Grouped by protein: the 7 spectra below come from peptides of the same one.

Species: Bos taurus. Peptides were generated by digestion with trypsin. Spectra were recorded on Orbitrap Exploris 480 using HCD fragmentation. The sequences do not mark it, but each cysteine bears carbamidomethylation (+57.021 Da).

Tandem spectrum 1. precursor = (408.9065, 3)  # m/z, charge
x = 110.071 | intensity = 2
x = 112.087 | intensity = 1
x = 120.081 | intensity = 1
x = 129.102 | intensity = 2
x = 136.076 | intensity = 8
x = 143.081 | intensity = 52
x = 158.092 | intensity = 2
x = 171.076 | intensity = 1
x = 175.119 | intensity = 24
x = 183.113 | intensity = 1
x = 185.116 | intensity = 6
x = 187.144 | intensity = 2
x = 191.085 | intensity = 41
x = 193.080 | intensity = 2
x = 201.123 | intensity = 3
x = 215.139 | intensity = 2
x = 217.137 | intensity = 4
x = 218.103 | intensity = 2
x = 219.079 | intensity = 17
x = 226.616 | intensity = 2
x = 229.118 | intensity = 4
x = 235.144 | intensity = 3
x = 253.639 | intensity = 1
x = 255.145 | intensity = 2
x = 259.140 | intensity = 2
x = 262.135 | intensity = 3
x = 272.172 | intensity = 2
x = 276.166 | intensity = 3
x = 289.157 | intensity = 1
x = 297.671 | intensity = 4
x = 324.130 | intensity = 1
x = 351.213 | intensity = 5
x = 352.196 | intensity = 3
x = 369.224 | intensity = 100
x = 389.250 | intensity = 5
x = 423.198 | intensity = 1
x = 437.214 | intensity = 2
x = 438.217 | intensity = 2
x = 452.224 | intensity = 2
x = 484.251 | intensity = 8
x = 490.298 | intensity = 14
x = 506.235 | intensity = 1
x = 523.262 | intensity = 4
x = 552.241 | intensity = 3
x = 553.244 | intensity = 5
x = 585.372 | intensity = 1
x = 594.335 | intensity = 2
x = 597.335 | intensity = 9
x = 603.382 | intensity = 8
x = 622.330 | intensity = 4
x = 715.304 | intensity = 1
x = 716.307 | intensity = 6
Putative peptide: KAHDAVLTLTR
Est. probability: 99%
Explained peaks:
  175.119 y1 +R
  276.166 y2 +T
  389.250 y3 +L
  490.298 y4 +T
  603.382 y5 +L
  452.224 b4
  226.616 b4++
  523.262 b5 +A
  262.135 b5++
  622.330 b6 +V
  158.092 y1-NH3
  259.140 y2-NH3
  585.372 y5-H2O
  183.113 b2-NH3
  218.103 b4-NH3++
  506.235 b5-NH3
  594.335 a6
  324.130 int AHD
  423.198 int HDAV
  110.071 Imm-H
  112.087 Imm-R-NH3

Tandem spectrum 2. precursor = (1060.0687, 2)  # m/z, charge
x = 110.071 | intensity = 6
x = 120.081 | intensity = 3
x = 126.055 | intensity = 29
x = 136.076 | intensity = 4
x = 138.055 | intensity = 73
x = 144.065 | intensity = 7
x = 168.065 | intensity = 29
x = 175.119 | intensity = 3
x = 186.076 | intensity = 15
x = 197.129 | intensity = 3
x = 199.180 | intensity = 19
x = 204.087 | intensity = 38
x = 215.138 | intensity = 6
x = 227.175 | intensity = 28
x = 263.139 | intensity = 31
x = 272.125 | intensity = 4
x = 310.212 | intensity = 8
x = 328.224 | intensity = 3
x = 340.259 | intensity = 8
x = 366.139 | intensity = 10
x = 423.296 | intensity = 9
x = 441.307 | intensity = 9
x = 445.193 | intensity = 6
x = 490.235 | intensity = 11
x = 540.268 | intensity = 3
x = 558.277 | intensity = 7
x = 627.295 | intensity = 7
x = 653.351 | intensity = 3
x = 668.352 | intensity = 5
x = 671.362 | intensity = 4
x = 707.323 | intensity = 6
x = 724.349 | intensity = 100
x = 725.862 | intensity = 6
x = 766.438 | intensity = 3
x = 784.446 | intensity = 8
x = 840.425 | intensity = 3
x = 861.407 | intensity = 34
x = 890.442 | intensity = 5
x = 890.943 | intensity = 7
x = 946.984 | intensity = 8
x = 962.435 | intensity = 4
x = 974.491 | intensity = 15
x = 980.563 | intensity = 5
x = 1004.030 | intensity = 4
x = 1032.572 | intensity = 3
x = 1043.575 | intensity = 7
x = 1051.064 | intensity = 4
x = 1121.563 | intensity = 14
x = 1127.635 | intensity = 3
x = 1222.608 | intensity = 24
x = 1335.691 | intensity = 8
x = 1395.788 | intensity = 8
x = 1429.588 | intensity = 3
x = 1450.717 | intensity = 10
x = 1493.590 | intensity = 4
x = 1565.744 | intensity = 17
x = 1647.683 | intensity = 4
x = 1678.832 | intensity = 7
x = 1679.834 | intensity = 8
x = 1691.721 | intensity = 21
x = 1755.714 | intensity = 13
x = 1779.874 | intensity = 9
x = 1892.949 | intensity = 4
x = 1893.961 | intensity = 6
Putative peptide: IILTLDDITFLHPHGGNSR
Est. probability: 99%
Explained peaks:
  175.119 y1 +R
  490.235 y5
  627.295 y6 +H
  724.349 y7 +P
  861.407 y8 +H
  974.491 y9 +L
  1121.563 y10 +F
  1222.608 y11 +T
  1335.691 y12 +I
  668.352 y12++
  1450.717 y13 +D
  725.862 y13++
  1565.744 y14 +D
  1678.832 y15 +L
  1779.874 y16 +T
  890.442 y16++
  1892.949 y17 +L
  946.984 y17++
  227.175 b2 +II
  340.259 b3 +L
  441.307 b4 +T
  784.446 b7 +LDD
  1395.788 b12
  707.323 y7-NH3
  423.296 b4-H2O
  766.438 b7-H2O
  980.563 b9-H2O
  1127.635 b10-H2O
  199.180 a2
  1051.064 p-H2O++
  197.129 int LT-H2O
  215.138 int LT
  310.212 int ILT-H2O
  328.224 int ILT
  445.193 int TLDD
  110.071 Imm-H
  120.081 Imm-F
  890.943 y16++ 13C
  1679.834 y15 13C
  1893.961 y17 13C

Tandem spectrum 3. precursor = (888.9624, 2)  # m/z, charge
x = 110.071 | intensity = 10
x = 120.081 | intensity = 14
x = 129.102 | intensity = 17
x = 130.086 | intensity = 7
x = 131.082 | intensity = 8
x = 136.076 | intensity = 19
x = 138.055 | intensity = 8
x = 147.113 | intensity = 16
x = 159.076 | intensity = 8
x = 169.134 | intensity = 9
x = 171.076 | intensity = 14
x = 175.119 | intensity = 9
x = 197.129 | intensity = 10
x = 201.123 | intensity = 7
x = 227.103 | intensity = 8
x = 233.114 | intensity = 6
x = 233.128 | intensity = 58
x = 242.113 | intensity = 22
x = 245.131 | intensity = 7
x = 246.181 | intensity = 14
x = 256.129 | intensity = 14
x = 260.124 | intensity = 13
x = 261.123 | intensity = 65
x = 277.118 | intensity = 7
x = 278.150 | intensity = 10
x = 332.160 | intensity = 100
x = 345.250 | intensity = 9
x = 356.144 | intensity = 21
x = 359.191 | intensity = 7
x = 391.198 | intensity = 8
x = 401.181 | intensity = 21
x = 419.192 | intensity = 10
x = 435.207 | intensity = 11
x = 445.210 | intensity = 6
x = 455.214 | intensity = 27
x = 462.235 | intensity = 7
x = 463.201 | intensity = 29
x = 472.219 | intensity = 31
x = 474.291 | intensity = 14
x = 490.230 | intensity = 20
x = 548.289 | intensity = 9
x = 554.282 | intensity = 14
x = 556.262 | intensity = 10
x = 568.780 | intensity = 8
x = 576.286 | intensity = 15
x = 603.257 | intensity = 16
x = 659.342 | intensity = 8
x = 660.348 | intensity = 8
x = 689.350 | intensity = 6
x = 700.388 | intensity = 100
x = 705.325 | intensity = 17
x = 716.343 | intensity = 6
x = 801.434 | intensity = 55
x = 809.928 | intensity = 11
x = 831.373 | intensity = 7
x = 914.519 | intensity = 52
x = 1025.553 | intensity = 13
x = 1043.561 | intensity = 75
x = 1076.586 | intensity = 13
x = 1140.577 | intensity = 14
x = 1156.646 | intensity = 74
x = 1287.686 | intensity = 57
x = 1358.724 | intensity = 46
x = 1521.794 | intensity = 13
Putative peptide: SAPYAMLELTPEEVVK
Est. probability: 99%
Explained peaks:
  147.113 y1 +K
  246.181 y2 +V
  345.250 y3 +V
  474.291 y4 +E
  700.388 y6 +PE
  801.434 y7 +T
  914.519 y8 +L
  1043.561 y9 +E
  1156.646 y10 +L
  1287.686 y11 +M
  1358.724 y12 +A
  1521.794 y13 +Y
  809.928 y14++ +P
  159.076 b2 +SA
  256.129 b3 +P
  419.192 b4 +Y
  490.230 b5 +A
  129.102 y1-H2O
  130.086 y1-NH3
  1025.553 y9-H2O
  401.181 b4-H2O
  472.219 b5-H2O
  603.257 b6-H2O
  716.343 b7-H2O
  131.082 a2
  391.198 a4
  462.235 a5
  227.103 int PE
  233.128 int PY-CO
  245.131 int ML
  261.123 int PY
  332.160 int APY
  356.144 int PEE
  445.210 int AMLE
  455.214 int PEEV
  463.201 int PYAM
  554.282 int PEEVV
  576.286 int PYAML
  705.325 int PYAMLE
  136.076 Imm-Y

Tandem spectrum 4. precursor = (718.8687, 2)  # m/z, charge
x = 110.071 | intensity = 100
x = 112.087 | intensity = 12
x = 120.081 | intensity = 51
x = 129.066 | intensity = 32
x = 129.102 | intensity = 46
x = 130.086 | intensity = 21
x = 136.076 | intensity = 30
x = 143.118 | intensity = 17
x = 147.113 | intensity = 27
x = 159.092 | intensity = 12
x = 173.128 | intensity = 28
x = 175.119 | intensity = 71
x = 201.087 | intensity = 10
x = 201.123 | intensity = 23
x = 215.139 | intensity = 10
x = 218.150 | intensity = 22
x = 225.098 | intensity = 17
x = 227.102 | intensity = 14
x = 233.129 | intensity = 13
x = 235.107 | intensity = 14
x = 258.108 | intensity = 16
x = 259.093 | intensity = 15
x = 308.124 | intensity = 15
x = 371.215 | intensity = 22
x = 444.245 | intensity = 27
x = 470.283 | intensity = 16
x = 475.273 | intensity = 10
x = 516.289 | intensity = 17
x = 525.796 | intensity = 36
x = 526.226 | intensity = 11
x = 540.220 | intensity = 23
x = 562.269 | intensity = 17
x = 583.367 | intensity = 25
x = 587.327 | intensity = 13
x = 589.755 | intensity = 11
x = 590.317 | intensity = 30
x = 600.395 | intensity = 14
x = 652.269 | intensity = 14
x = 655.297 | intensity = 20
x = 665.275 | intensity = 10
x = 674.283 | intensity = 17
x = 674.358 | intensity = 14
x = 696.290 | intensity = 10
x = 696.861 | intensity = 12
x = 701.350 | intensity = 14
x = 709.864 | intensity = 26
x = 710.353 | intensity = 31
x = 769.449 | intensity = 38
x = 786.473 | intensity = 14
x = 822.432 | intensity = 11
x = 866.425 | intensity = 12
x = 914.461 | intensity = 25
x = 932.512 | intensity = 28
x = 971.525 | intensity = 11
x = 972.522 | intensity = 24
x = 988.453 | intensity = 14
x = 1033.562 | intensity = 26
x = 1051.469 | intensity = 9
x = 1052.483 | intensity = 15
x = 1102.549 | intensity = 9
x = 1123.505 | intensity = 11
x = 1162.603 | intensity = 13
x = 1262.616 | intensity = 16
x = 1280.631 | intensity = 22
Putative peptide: GAEETYWLVGRR
Est. probability: 99%
Explained peaks:
  175.119 y1 +R
  600.395 y5
  786.473 y6 +W
  475.273 y7++ +Y
  525.796 y8++ +T
  590.317 y9++ +E
  129.066 b2 +GA
  258.108 b3 +E
  1262.616 b11
  371.215 y3-NH3
  470.283 y4-NH3
  583.367 y5-NH3
  769.449 y6-NH3
  932.512 y7-NH3
  1033.562 y8-NH3
  1162.603 y9-NH3
  709.864 p-H2O++
  710.353 p-NH3++
  112.087 Imm-R-NH3
  136.076 Imm-Y
  159.092 Imm-W

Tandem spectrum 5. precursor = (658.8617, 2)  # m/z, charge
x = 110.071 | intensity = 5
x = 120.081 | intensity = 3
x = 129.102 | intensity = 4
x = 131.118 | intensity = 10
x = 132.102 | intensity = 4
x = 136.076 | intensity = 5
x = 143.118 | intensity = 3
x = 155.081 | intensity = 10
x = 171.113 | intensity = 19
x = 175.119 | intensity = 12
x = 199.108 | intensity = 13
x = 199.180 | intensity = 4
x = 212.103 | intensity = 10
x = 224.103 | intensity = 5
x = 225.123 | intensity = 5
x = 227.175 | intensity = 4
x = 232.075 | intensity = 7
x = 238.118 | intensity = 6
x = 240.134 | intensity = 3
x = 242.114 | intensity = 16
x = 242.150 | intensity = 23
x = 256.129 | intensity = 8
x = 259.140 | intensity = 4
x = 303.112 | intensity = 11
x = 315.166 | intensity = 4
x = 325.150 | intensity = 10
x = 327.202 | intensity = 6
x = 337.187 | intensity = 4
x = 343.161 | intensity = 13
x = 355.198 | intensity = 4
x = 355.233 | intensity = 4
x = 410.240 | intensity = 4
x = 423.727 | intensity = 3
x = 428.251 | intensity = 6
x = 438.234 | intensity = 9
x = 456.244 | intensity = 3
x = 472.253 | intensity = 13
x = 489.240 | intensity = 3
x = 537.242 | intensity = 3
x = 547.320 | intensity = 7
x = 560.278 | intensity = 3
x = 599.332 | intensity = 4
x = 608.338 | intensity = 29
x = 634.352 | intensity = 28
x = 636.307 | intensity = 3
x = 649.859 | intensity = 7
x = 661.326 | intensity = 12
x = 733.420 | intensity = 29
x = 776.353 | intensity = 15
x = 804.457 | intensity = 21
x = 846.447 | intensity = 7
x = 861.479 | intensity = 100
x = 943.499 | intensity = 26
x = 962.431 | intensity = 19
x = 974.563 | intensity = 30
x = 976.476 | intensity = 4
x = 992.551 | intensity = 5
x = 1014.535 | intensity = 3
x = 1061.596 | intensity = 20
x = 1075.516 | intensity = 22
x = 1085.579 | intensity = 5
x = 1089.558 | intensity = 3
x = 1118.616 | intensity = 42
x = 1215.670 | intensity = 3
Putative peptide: TPGSLGAVSSALTR
Est. probability: 99%
Explained peaks:
  175.119 y1 +R
  547.320 y5
  634.352 y6 +S
  733.420 y7 +V
  804.457 y8 +A
  861.479 y9 +G
  974.563 y10 +L
  1061.596 y11 +S
  1118.616 y12 +G
  1215.670 y13 +P
  608.338 y13++
  199.108 b2 +TP
  256.129 b3 +G
  343.161 b4 +S
  456.244 b5 +L
  259.140 y2-NH3
  599.332 y13-H2O++
  238.118 b3-H2O
  325.150 b4-H2O
  438.234 b5-H2O
  171.113 a2
  315.166 a4
  428.251 a5
  649.859 p-H2O++
  155.081 int PG
  224.103 int PGS-H2O
  242.114 int PGS
  242.150 int LGA
  355.198 int PGSL

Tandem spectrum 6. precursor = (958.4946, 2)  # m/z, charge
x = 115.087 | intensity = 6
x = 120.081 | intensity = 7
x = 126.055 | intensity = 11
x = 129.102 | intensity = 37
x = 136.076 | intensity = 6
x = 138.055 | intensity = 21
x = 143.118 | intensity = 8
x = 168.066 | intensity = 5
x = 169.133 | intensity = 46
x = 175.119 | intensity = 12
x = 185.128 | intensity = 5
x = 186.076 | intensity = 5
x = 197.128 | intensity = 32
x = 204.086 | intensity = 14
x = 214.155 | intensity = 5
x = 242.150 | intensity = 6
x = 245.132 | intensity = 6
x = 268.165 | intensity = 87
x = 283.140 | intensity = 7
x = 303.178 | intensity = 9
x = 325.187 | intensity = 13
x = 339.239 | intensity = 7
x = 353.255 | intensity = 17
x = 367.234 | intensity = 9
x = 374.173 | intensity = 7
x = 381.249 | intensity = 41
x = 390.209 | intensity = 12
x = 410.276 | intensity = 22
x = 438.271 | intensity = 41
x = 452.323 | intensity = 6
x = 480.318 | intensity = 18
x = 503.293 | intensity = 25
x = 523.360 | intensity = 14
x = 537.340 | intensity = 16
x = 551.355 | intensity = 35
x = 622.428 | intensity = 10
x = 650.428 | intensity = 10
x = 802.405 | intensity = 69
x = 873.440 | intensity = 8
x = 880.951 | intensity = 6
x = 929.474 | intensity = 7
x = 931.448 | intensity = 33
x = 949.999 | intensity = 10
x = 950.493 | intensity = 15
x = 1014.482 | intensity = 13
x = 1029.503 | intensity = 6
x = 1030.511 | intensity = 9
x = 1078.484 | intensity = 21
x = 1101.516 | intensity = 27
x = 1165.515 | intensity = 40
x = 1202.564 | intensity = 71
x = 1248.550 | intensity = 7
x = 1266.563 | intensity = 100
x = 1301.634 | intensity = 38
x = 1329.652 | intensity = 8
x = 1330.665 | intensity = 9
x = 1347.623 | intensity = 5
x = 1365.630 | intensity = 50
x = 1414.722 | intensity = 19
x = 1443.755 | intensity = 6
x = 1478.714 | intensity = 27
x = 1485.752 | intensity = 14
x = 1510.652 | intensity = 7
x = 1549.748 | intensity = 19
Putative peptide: GLPVALVTSM[Oxidation]EPSDLSGAR
Est. probability: 99%
Explained peaks:
  175.119 y1 +R
  303.178 y3 +GA
  390.209 y4 +S
  503.293 y5 +L
  802.405 y8 +PSD
  931.448 y9 +E
  1078.484 y10 +M[Oxidation]
  1165.515 y11 +S
  1266.563 y12 +T
  1365.630 y13 +V
  1478.714 y14 +L
  1549.748 y15 +A
  873.440 y17++ +PV
  268.165 b3 +GLP
  367.234 b4 +V
  438.271 b5 +A
  551.355 b6 +L
  650.428 b7 +V
  1014.482 y10-CH4SO
  1101.516 y11-CH4SO
  1202.564 y12-CH4SO
  1248.550 y12-H2O
  1301.634 y13-CH4SO
  1347.623 y13-H2O
  1414.722 y14-CH4SO
  1485.752 y15-CH4SO
  143.118 a2
  339.239 a4
  410.276 a5
  523.360 a6
  622.428 a7
  169.133 int PV-CO
  185.128 int AL
  197.128 int PV
  381.249 int LPVA
  480.318 int PVALV

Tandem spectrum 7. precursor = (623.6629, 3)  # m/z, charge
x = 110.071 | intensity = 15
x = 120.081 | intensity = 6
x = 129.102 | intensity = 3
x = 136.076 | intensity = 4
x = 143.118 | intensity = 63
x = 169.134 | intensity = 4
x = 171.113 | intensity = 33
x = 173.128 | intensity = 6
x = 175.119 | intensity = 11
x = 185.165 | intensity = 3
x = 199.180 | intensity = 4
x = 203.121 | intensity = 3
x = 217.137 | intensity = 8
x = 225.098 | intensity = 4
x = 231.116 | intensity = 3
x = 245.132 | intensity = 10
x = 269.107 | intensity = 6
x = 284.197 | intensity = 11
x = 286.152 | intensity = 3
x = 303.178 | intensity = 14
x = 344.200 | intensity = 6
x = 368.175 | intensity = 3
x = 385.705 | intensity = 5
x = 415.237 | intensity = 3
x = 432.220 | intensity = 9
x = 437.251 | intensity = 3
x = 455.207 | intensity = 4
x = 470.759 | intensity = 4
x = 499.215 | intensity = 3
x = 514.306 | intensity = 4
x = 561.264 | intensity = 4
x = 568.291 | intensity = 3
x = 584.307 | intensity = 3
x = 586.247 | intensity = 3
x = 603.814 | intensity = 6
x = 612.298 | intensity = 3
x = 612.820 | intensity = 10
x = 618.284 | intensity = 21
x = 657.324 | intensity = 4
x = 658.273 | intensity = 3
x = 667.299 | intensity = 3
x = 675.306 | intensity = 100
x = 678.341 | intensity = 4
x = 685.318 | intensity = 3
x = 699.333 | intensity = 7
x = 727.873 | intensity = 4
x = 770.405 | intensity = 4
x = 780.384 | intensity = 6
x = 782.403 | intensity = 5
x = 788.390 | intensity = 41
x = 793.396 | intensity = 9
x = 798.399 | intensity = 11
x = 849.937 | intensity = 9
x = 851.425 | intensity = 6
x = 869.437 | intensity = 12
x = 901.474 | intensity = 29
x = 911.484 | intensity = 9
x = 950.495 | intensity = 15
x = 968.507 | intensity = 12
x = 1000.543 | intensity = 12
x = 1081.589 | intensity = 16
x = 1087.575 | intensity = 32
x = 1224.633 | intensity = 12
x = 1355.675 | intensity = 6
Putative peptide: AVIMVMHSVLLGGEEQR
Est. probability: 99%
Explained peaks:
  175.119 y1 +R
  303.178 y2 +Q
  432.220 y3 +E
  561.264 y4 +E
  618.284 y5 +G
  675.306 y6 +G
  788.390 y7 +L
  901.474 y8 +L
  1000.543 y9 +V
  1087.575 y10 +S
  1224.633 y11 +H
  612.820 y11++
  1355.675 y12 +M
  678.341 y12++
  727.873 y13++ +V
  793.396 y14++ +M
  849.937 y15++ +I
  171.113 b2 +AV
  284.197 b3 +I
  415.237 b4 +M
  514.306 b5 +V
  782.403 b7 +MH
  869.437 b8 +S
  968.507 b9 +V
  1081.589 b10 +L
  286.152 y2-NH3
  658.273 y6-NH3
  603.814 y11-H2O++
  851.425 b8-H2O
  950.495 b9-H2O
  143.118 a2
  203.121 int MV-CO
  217.137 int IM-CO
  225.098 int HS
  231.116 int MV
  245.132 int IM
  269.107 int MH
  344.200 int VIM
  368.175 int VMH
  437.251 int HSVL
  455.207 int VMHS
  499.215 int MVMH
  110.071 Imm-H

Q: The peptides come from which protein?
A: Retinal guanylyl cyclase 1 (GUCY2D, P55203).

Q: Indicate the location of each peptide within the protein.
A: TPGSLGAVSSALTR (112-125), GLPVALVTSMEPSDLSGAR (214-232), AVIMVMHSVLLGGEEQR (246-262), KAHDAVLTLTR (308-318), IILTLDDITFLHPHGGNSR (508-526), SAPYAMLELTPEEVVK (748-763), GAEETYWLVGRR (1054-1065).

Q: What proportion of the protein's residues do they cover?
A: 10% (108 of 1110 residues).